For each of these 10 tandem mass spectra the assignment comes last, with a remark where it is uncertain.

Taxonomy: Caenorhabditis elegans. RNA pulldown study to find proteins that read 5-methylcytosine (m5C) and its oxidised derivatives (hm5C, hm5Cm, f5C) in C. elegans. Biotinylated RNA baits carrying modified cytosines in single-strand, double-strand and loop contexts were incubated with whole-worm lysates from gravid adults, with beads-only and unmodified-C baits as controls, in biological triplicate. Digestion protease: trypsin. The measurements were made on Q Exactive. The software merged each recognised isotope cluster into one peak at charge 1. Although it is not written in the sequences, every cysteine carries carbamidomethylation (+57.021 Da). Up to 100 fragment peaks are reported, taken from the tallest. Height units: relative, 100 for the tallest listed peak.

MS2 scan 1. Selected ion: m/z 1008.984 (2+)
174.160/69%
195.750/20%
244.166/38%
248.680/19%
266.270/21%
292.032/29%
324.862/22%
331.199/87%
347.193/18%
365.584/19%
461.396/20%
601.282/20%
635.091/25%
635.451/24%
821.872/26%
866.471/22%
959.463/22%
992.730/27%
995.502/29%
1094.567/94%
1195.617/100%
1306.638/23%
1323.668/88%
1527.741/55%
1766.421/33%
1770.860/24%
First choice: LSECGFQTVETTSFVSPK
Match probability: 90%
Other contenders: nothing close
Theoretical neutral mass: 2015.9510 Da
Source protein: hydroxymethylglutaryl-CoA lyase (CELE_Y71G12B.10, Q95XN1)
Observed mass: 2015.953 Da
Peak annotations: 1195.617: y11+, 1094.567: y10+, 1323.668: y12+, 331.199: y3+, 1527.741: y14+, 244.166: y2+, 995.502: y9+, 1306.638: y12-NH3+, 866.471: y8+

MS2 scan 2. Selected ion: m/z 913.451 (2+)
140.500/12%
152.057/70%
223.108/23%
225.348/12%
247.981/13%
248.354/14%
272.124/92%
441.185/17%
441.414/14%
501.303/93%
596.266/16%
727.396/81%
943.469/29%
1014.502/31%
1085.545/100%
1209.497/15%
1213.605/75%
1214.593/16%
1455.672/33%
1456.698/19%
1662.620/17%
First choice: GDVVGNAGAAASEPEPTGVK
Match probability: 90%
Other contenders: nothing close
Theoretical neutral mass: 1824.8854 Da
Source protein: Peptidyl-prolyl cis-trans isomerase 8 (cyn-8, P52016)
Observed mass: 1824.887 Da
Peak annotations: 1085.545: y11+, 501.303: y5+, 272.124: b3+, 727.396: y7+, 1213.605: y13+, 1014.502: y10+, 943.469: y9+, 596.266: b7-NH3+

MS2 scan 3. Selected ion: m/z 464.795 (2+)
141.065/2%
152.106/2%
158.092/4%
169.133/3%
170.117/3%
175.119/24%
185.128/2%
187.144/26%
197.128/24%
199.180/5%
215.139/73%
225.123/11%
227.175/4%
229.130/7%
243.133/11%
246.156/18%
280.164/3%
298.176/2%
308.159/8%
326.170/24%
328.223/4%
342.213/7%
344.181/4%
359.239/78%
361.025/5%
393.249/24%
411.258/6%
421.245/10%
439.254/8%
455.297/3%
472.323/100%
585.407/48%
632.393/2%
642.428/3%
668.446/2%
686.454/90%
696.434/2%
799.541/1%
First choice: ELTLILAR
Match probability: 99%
Other contenders: nothing close
Theoretical neutral mass: 927.5753 Da
Source protein: C3H1-type domain-containing protein (CELE_Y53G8AR.9, Q9N3F7)
Observed mass: 927.575 Da
Peak annotations: 472.323: y4+, 686.454: y6+, 359.239: y3+, 215.139: a2+, 585.407: y5+, 175.119: y1+, 326.170: b3-H2O+, 246.156: y2+, 243.133: b2+, 225.123: b2-H2O+, 439.254: b4-H2O+, 342.213: y3-NH3+, 229.130: y2-NH3+, 199.180: int. LI-CO, 158.092: y1-NH3+, 227.175: int. LI, 344.181: b3+, 328.223: int. LTL, 455.297: y4-NH3+, 185.128: int. LA, 668.446: y6-H2O+, 799.541: y7+

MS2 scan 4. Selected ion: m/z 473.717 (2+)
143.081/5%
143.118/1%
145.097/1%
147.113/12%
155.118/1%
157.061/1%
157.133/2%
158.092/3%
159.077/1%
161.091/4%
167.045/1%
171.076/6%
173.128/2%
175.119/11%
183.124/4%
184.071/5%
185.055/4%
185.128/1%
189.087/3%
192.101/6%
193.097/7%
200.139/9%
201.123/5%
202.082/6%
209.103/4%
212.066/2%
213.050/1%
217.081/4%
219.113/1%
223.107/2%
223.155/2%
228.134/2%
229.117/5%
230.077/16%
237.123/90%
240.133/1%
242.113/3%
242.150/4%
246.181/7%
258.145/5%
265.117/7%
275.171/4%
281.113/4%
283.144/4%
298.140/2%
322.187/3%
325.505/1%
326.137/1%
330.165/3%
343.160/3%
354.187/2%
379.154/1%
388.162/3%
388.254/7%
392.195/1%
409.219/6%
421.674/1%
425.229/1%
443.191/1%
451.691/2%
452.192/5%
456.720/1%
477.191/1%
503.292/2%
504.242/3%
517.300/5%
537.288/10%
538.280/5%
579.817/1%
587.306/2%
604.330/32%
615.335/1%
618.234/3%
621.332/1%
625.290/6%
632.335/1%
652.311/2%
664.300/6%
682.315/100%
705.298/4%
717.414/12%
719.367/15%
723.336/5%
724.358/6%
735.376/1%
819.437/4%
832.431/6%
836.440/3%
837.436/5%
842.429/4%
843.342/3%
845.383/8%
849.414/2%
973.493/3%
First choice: TYGSESFR
Match probability: 99%
Other contenders: nothing close
Theoretical neutral mass: 945.4192 Da
Source protein: High mobility group protein hmg-12 (hmg-12, G5EDQ2)
Observed mass: 945.419 Da
Peak annotations: 682.315: y6+, 237.123: a2+, 175.119: y1+, 845.383: y7+, 265.117: b2+, 409.219: y3+, 625.290: y5+, 664.300: y6-H2O+, 217.081: int. SE, 189.087: int. SE-CO, 158.092: y1-NH3+, 322.187: y2+, 392.195: y3-NH3+

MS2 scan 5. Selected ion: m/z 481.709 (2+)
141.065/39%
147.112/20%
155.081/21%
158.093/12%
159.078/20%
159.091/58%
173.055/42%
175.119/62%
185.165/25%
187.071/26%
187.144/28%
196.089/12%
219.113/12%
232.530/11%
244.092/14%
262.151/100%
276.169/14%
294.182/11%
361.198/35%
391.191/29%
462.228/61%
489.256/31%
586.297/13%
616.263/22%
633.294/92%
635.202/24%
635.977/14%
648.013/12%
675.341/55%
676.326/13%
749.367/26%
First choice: DGDWQWR
Match probability: 90%
Other contenders: nothing close
Theoretical neutral mass: 961.4042 Da
Source protein: Mitochondrial import inner membrane translocase subunit Tim21 (CELE_F56B3.11, Q9TXR7)
Observed mass: 961.403 Da
Peak annotations: 175.119: y1+, 159.091: W immonium, 675.341: y4+, 173.055: b2+, 361.198: y2+, 489.256: y3+, 158.093: y1-NH3+

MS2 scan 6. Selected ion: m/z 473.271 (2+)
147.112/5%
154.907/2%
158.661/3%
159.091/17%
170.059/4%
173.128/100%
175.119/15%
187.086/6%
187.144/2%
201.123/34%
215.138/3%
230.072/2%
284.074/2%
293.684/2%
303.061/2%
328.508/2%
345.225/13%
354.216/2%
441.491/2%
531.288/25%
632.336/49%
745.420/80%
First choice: SILTGEGIR
Match probability: 80%
Other contenders: nothing close
Observed mass: 944.527 Da
Peak annotations: 173.128: a2+, 745.420: y7+, 632.336: y6+, 201.123: b2+, 531.288: y5+, 175.119: y1+, 345.225: y3+, 215.138: int. LT, 187.144: int. LT-CO

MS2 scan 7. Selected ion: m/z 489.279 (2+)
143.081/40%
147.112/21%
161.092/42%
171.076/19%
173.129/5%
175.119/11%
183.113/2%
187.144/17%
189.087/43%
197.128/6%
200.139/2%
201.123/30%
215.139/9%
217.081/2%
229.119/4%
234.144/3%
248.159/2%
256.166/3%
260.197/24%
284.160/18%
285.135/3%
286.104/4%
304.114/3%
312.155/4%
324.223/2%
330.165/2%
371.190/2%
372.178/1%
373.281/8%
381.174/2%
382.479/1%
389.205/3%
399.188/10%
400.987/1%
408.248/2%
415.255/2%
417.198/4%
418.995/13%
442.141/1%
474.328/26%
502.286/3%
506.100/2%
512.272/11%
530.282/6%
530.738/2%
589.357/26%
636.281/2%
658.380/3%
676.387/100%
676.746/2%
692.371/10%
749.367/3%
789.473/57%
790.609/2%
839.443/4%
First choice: no confident match
Observed mass: 976.543 Da

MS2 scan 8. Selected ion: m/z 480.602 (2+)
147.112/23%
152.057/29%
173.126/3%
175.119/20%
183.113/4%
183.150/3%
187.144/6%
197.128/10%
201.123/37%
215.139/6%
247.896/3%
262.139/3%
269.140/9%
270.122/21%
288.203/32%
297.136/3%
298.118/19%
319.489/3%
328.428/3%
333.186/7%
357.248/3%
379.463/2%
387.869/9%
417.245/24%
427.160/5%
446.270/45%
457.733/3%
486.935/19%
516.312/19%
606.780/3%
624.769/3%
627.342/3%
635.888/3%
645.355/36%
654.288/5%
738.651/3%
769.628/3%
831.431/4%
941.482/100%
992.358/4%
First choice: not identified
Observed mass: 959.189 Da

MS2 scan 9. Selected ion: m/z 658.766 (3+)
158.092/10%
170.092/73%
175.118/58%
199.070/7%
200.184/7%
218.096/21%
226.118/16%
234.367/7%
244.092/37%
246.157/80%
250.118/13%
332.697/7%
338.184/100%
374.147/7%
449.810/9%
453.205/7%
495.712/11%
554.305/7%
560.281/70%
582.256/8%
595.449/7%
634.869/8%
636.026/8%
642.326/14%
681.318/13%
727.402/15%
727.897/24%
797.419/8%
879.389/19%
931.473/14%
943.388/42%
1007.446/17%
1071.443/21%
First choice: unidentified
Observed mass: 1973.276 Da

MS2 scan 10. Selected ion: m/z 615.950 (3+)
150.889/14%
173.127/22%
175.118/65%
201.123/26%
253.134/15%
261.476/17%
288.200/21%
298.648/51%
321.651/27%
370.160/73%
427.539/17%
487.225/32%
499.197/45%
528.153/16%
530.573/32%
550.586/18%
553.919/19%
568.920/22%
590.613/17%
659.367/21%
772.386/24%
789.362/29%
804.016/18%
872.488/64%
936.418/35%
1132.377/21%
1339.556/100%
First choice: HDCDVIAVFFHSNER
Match probability: 90%
Other contenders: nothing close
Theoretical neutral mass: 1844.8264 Da
Source protein: WD_REPEATS_REGION domain-containing protein (CELE_F49D11.10, A7DT40)
Observed mass: 1844.828 Da
Peak annotations: 175.118: y1+, 936.418: y7+, 487.225: y4-H2O+, 789.362: y6+, 321.651: y5++, 528.153: b4+